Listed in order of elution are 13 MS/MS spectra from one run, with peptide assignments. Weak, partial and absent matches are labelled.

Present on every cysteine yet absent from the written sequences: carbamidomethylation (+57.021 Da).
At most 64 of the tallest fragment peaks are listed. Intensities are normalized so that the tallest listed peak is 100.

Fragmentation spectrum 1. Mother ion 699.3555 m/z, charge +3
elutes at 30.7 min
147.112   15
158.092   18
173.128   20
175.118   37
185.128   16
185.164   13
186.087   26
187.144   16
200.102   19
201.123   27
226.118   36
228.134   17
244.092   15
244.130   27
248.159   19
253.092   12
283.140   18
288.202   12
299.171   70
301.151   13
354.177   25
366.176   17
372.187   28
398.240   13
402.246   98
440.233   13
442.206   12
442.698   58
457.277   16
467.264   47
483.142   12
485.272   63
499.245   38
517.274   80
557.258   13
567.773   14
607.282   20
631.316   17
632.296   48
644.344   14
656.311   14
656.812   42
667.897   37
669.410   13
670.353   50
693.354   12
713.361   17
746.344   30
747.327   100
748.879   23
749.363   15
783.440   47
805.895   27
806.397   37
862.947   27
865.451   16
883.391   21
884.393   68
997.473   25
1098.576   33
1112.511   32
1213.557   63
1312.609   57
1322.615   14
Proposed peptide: AGDKINAIVTDLHDDN(+0.98)GAVR at M+1
Match confidence: 90%
Modifications: deamidation on N16 | Protein: 4-hydroxy-3-methylbut-2-enyl diphosphate reductase (ispH, E6MGB2) | Organism: Pseudoramibacter alactolyticus
Marked peaks: 747.327 = y7; 402.246 = y4; 517.274 = y5; 299.171 = int INA; 884.393 = y8; 1213.557 = y11; 485.272 = b5; 442.698 = y8++; 1312.609 = y12; 670.353 = b7; 632.296 = y6; 783.440 = b8; 467.264 = b5-H2O; 656.812 = y12++; 499.245 = y9++; 175.118 = y1; 806.397 = y15++ iso1; 1098.576 = b11; 1112.511 = y10; 372.187 = b4; 201.123 = int VT; 244.130 = int DK; 805.895 = y15++; 186.087 = int NA; 354.177 = b4-H2O; 997.473 = y9; 748.879 = y14++; 173.128 = int VT-CO; 607.282 = y11++; 158.092 = y1-NH3; 228.134 = int IN; 713.361 = y13++; 366.176 = int DLH; 185.128 = int AI; 457.277 = a5; 244.092 = b3; 398.240 = int NAIV; 301.151 = int GDK; 253.092 = int HD; 693.354 = precursor-NH3+++

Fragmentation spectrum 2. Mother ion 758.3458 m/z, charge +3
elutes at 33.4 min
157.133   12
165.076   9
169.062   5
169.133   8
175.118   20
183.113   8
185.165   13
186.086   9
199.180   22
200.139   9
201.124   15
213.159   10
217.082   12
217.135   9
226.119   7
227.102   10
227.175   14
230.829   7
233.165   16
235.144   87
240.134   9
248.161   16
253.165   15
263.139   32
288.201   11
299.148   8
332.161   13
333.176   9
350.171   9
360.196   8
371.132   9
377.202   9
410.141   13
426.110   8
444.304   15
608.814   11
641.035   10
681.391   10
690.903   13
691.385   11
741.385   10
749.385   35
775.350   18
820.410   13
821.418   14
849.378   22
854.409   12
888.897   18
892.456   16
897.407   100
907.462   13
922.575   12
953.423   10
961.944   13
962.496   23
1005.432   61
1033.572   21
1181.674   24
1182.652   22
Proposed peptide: YVSEPFGGECCNAEIDRLR at M+1
Match confidence: 90%
Modifications: only the fixed ones | Protein: Glycerol dehydrogenase (HMP0721_1095, E6MGG2) | Organism: Pseudoramibacter alactolyticus
Marked peaks: 897.407 = y15++; 235.144 = a2; 1005.432 = y17++; 263.139 = b2; 175.118 = y1; 775.350 = y13++; 888.897 = y15-NH3++; 444.304 = y3; 961.944 = y16++; 332.161 = b3-H2O; 217.082 = int SE; 288.201 = y2; 953.423 = y16-NH3++; 227.102 = int EP; 186.086 = int NA; 350.171 = b3

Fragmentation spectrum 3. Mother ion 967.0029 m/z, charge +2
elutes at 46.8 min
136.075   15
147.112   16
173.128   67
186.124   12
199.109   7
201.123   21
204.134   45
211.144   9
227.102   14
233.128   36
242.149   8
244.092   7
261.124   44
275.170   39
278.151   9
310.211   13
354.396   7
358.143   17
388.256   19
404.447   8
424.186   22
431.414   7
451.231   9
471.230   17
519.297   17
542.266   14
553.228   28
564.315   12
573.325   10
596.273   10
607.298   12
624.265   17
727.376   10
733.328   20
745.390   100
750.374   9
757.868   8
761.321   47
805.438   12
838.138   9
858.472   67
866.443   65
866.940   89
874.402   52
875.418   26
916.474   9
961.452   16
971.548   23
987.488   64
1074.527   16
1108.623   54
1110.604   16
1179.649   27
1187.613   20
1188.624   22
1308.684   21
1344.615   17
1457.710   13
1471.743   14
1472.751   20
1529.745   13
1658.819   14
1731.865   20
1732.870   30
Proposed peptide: TVPYYEAHILPEMLAGK at M+1
Match confidence: 99%
Modifications: none | Protein: 2,3-bisphosphoglycerate-dependent phosphoglycerate mutase (gpmA, E6MHG1) | Organism: Pseudoramibacter alactolyticus
Marked peaks: 745.390 = y7; 866.940 = y15++ iso1; 858.472 = y8; 173.128 = a2; 866.443 = y15++; 1108.623 = y10; 761.321 = int PYYEAH; 204.134 = y2; 261.124 = int PY; 275.170 = y3; 233.128 = int PY-CO; 1732.870 = y15 iso1; 553.228 = int PYYE; 1179.649 = y11; 971.548 = y9; 1188.624 = b10 iso1; 424.186 = int PYY; 201.123 = b2; 1308.684 = y12; 1472.751 = y13 iso1; 1731.865 = y15; 1187.613 = b10; 388.256 = y4; 624.265 = int PYYEA; 358.143 = int PEM; 519.297 = y5; 961.452 = b8; 147.112 = y1; 1074.527 = b9; 136.075 = immonium Y; 1471.743 = y13; 542.266 = int PEMLA; 227.102 = int PE; 186.124 = y2-H2O; 727.376 = y7-H2O; 211.144 = int LP; 451.231 = int EAHI; 242.149 = int LAG; 199.109 = int PE-CO

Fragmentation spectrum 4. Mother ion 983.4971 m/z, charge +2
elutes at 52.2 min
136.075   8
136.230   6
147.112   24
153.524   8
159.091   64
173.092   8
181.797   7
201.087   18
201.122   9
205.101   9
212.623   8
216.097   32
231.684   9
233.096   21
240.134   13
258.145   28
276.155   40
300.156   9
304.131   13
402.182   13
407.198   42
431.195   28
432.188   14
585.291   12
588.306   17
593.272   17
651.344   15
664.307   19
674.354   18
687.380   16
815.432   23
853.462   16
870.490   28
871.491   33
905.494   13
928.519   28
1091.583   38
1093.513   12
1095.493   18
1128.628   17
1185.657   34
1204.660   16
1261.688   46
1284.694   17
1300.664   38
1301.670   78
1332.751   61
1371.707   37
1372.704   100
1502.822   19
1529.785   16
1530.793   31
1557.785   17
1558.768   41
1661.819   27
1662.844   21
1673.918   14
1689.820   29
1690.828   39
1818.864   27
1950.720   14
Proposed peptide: EAFGLRPVPAFDAWMEK at M+2
Match confidence: 99%
Modifications: none | Protein: Ethanolamine ammonia-lyase large subunit (eutB, E6MIA1) | Organism: Pseudoramibacter alactolyticus
Marked peaks: 1372.704 = b13 iso1; 1301.670 = b12 iso1; 159.091 = immonium W; 407.198 = y3; 276.155 = y2; 1300.664 = b12; 1371.707 = b13; 1185.657 = b11; 871.491 = b8 iso1; 1530.793 = a14 iso1; 870.490 = b8; 258.145 = y2-H2O; 431.195 = int PAFD; 147.112 = y1; 664.307 = y5; 201.087 = b2; 674.354 = b6; 593.272 = y4; 1557.785 = b14; 853.462 = b8-NH3; 1529.785 = a14; 173.092 = a2

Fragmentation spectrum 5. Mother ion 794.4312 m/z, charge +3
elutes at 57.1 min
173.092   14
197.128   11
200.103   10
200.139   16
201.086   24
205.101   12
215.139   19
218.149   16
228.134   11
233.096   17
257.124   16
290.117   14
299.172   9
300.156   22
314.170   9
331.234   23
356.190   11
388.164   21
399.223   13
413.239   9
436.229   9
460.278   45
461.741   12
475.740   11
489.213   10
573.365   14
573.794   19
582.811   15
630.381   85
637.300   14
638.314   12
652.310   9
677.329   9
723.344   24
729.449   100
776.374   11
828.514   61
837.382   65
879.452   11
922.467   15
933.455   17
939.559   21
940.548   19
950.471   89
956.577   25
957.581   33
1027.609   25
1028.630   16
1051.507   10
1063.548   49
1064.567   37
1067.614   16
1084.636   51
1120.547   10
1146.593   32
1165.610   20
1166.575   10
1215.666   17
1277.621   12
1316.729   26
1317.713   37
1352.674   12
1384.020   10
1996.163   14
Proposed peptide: AELSNHANIITMGAQVVGIELAK at M+2
Match confidence: 99%
Modifications: none | Protein: Sugar-phosphate isomerase, RpiB/LacA/LacB family (HMP0721_1692, E6MHY7) | Organism: Pseudoramibacter alactolyticus
Marked peaks: 729.449 = y7; 950.471 = b9; 630.381 = y6; 837.382 = b8; 828.514 = y8; 1084.636 = y11; 1063.548 = b10; 460.278 = y4; 957.581 = y9 iso1; 1146.593 = b11-H2O; 1316.729 = y13; 956.577 = y9; 1027.609 = y10; 723.344 = b7; 201.086 = b2; 331.234 = y3; 300.156 = int GIE; 388.164 = int MGAQ; 939.559 = y9-NH3; 215.139 = int IT; 573.794 = b11-H2O++; 1215.666 = y12; 933.455 = b9-NH3; 233.096 = int TM; 200.139 = y2-H2O; 257.124 = int GAQ; 218.149 = y2; 1067.614 = y11-NH3; 582.811 = b11++; 922.467 = a9; 290.117 = int TMG; 173.092 = a2; 573.365 = y5; 399.223 = int VGIE; 1277.621 = b12-H2O; 205.101 = int TM-CO; 1352.674 = b13; 197.128 = int IT-H2O; 356.190 = int GAQV; 475.740 = b9++; 776.374 = b15++; 228.134 = int NI; 200.103 = int AQ; 413.239 = int GIEL; 436.229 = int HANI; 652.310 = b6; 299.172 = int ANI; 314.170 = b3

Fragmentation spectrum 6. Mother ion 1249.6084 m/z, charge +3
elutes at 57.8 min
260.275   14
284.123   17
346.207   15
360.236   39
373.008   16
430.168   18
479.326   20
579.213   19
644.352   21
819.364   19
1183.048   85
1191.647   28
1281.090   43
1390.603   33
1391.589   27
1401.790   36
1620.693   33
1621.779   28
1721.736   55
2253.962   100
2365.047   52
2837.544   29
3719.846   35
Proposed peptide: GANLAEMTNLGLPVPQGFTITTEACTQYYEDGRK at M+1
Match confidence: 55%
Marked peaks: 1183.048 = y20++; 1721.736 = y14; 2365.047 = y20; 1281.090 = y22++; 360.236 = y3; 1390.603 = y11; 1620.693 = y13

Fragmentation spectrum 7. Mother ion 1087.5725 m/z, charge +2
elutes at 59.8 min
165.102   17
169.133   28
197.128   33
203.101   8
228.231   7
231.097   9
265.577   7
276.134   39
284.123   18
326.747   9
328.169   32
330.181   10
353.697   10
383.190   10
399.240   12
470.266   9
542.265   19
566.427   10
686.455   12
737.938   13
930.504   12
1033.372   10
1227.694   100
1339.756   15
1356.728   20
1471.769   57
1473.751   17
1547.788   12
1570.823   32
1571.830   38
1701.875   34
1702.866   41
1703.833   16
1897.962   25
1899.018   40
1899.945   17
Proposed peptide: FQPVMVDEPTVEDTIAILR at M+1
Match confidence: 90%
Modifications: none | Protein: Chaperone protein ClpB (clpB, E6MFS1) | Organism: Pseudoramibacter alactolyticus
Marked peaks: 1227.694 = y11; 1471.769 = y13; 1702.866 = y15 iso1; 276.134 = b2; 1571.830 = y14 iso1; 1701.875 = y15; 197.128 = int PV; 1570.823 = y14; 328.169 = int PVM; 169.133 = int PV-CO; 1897.962 = y17; 1356.728 = y12; 542.265 = int PVMVD; 686.455 = y6

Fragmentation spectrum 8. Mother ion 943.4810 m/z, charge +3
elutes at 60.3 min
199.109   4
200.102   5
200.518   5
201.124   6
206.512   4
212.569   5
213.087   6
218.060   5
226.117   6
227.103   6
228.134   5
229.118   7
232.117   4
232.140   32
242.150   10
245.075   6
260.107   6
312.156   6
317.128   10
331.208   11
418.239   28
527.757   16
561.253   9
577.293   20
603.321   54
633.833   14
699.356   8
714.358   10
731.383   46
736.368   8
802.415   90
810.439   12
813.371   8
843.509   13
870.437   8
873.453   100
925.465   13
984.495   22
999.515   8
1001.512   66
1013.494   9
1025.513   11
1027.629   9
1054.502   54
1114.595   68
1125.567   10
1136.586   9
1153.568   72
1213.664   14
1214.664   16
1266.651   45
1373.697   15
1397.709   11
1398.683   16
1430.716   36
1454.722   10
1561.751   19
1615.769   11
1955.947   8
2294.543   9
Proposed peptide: AGIKPEDVDEVLMGCVLQAAQGQSVGR at M+1
Match confidence: 99%
Modifications: only the fixed ones | Protein: Acetyl-CoA acetyltransferase (HMP0721_1667, E6MHW2) | Organism: Pseudoramibacter alactolyticus
Marked peaks: 873.453 = y9; 802.415 = y8; 1153.568 = b11; 1114.595 = y11; 1001.512 = y10; 603.321 = y6; 1054.502 = b10; 731.383 = y7; 1266.651 = b12; 1430.716 = y14; 232.140 = y2; 418.239 = y4; 984.495 = y10-NH3; 577.293 = b11++; 1561.751 = y15; 527.757 = b10++; 1214.664 = y12 iso1; 1373.697 = y13; 633.833 = b12++; 1213.664 = y12; 925.465 = b9; 810.439 = b8; 1397.709 = b13; 331.208 = y3; 317.128 = int GCV; 242.150 = b3; 1454.722 = b14; 714.358 = y7-NH3; 1013.494 = b19++; 699.356 = b13++; 229.118 = int EV; 260.107 = int CV; 227.103 = int PE; 245.075 = int ED; 201.124 = int EV-CO; 218.060 = int GC; 200.102 = int QA; 199.109 = int PE-CO

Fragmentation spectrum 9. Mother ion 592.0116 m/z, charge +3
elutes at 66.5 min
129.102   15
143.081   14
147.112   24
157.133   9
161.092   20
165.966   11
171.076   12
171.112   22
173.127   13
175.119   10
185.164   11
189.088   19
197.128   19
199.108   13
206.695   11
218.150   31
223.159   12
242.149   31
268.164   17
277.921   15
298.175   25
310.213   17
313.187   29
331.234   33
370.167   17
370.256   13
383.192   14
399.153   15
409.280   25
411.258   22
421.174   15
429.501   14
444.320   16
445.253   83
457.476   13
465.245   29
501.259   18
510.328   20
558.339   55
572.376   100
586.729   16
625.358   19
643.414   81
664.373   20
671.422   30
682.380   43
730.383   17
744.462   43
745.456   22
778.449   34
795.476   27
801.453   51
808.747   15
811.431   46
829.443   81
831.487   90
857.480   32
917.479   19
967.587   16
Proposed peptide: TPVLVDGFISTAGALIAK at M+1
Match confidence: 99%
Modifications: none | Protein: Nicotinate-nucleotide--dimethylbenzimidazole phosphoribosyltransferase (cobT, E6MHU7) | Organism: Pseudoramibacter alactolyticus
Marked peaks: 572.376 = y6; 831.487 = y9; 829.443 = b8; 643.414 = y7; 801.453 = a8; 811.431 = b8-H2O; 682.380 = b7; 744.462 = y8; 331.234 = y3; 242.149 = int GAL; 218.150 = y2; 313.187 = int AGAL; 409.280 = int PVLV; 298.175 = b3; 147.112 = y1; 171.112 = a2; 411.258 = b4; 510.328 = b5; 161.092 = int ST-CO; 664.373 = b7-H2O; 197.128 = int PV; 625.358 = b6; 189.088 = int ST; 310.213 = int PVL; 444.320 = y4; 129.102 = y1-H2O; 199.108 = b2; 171.076 = int ST-H2O

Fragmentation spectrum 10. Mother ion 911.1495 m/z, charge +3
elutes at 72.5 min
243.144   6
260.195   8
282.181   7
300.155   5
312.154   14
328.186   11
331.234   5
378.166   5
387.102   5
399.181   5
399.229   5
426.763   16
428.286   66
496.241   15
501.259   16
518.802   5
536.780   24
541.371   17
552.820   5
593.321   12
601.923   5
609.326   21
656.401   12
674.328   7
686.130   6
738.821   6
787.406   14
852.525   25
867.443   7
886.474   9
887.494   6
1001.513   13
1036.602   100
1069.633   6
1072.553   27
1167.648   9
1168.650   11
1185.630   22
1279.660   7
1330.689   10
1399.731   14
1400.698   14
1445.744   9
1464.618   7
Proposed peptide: NKGVQM(+15.99)LVDAIVDYMPSPVDIPAIK at M+2
Match confidence: 99%
Modifications: oxidation on M6 | Protein: Elongation factor G (fusA, E6MHN5) | Organism: Pseudoramibacter alactolyticus
Marked peaks: 1036.602 = y10; 428.286 = y4; 1072.553 = b10; 852.525 = y8; 536.780 = b10++; 1185.630 = b11; 609.326 = int PSPVDI; 541.371 = y5; 426.763 = y8++; 501.259 = b9++; 496.241 = int PSPVD; 1399.731 = b13; 787.406 = b7; 312.154 = int PVD; 1001.513 = b9; 656.401 = y6; 593.321 = b11++; 328.186 = int LVD; 1168.650 = y11 iso1; 1330.689 = y12; 1167.648 = y11; 1445.744 = y13; 886.474 = b8; 260.195 = y2; 282.181 = int IPA; 674.328 = b6; 243.144 = b2; 399.229 = b4; 518.802 = y10++; 300.155 = int DAI; 378.166 = int VDY; 331.234 = y3

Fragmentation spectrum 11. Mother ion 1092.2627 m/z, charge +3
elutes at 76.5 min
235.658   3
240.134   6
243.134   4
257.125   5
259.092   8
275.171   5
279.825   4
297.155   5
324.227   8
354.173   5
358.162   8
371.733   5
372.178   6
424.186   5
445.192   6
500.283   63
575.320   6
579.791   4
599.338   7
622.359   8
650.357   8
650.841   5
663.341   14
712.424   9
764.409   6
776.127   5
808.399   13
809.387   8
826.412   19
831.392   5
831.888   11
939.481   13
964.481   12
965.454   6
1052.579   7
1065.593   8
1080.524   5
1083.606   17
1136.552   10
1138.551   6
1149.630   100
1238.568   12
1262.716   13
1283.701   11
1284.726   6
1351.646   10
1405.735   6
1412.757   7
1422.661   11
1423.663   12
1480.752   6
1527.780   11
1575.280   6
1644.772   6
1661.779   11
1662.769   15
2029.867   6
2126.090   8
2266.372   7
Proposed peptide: KVIEELGNTVSLEDLEELIPLIYYPQQK at M+1
Match confidence: 99%
Modifications: none | Protein: Fructose-1,6-bisphosphatase class 3 (fbp, E6MHN4) | Organism: Pseudoramibacter alactolyticus
Marked peaks: 1149.630 = y9; 500.283 = y4; 826.412 = y6; 1083.606 = b10; 663.341 = y5; 1262.716 = y10; 939.481 = y7; 1527.780 = b14; 1283.701 = b12; 712.424 = b6; 650.357 = int PLIYY; 1065.593 = b10-H2O; 324.227 = b3-NH3; 259.092 = int EE; 809.387 = y6-NH3; 358.162 = int LED; 1412.757 = b13; 1052.579 = y8; 599.338 = b5; 372.178 = int IEE; 445.192 = int SLED; 575.320 = y9++; 764.409 = b14++; 275.171 = y2; 424.186 = int YYP; 257.125 = int QQ; 243.134 = int IE

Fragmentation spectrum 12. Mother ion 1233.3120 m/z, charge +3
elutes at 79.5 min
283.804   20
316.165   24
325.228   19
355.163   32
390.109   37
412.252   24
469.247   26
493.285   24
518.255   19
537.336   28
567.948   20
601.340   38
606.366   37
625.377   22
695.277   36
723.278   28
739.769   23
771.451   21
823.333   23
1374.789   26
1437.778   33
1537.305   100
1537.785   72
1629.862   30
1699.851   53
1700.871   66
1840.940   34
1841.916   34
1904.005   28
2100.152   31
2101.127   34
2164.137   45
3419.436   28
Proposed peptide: NCDYGIVGDVNVILPLLTQALDTGEKQPAPPM(+15.99)IK at M+2
Match confidence: 50%
Marked peaks: 2164.137 = y20; 601.340 = y5; 390.109 = b3; 695.277 = a6; 1840.940 = y17; 1437.778 = y27++; 537.336 = y5-CH4SO; 723.278 = b6

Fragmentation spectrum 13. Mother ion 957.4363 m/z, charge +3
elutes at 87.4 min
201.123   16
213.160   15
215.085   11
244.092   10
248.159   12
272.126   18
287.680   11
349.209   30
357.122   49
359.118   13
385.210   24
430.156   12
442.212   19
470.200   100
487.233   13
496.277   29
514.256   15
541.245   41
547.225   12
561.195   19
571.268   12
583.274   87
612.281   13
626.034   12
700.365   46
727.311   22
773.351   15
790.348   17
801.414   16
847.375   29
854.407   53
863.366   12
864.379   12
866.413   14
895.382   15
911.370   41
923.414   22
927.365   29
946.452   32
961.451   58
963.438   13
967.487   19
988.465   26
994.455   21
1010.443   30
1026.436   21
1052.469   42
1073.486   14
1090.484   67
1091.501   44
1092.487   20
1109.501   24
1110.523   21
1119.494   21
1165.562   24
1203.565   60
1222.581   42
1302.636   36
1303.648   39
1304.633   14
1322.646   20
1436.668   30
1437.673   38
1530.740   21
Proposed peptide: CVNLAADMIMAGDADVLVVGGM(+15.99)ENMTR at M+1
Match confidence: 50%
Could also be: CVNLAADMIMAGDADVLVVGGMENM(+15.99)TR at M+1 35%
Protein: Acetyl-CoA acetyltransferase (HMP0721_1667, E6MHW2) | Organism: Pseudoramibacter alactolyticus
Marked peaks under the best match: 470.200 = b4-NH3; 357.122 = b3-NH3; 1091.501 = y10-H2O; 1222.581 = y11; 541.245 = b5-NH3; 911.370 = y8; 1303.648 = y12-H2O; 1437.673 = y13 iso1; 1436.668 = y13; 1010.443 = y9; 847.375 = y8-CH4SO; 988.465 = b9; 1109.501 = y10; 727.311 = b7-NH3; 1119.494 = b10; 1092.487 = y10-NH3; 790.348 = y7-CH4SO; 1304.633 = y12-NH3; 487.233 = b4; 359.118 = int GDAD; 612.281 = b6-NH3; 244.092 = int AGD

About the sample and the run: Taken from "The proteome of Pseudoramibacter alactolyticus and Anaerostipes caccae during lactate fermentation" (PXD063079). Species listed for the study: Anaerostipes caccae and Pseudoramibacter alactolyticus. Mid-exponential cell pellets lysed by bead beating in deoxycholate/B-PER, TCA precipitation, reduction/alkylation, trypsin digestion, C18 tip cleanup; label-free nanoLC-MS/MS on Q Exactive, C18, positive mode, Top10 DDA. The sample: material: cells; time: mid-exponential phase. The protease used was trypsin. Instrument used: Q Exactive. Fragmentation used: HCD.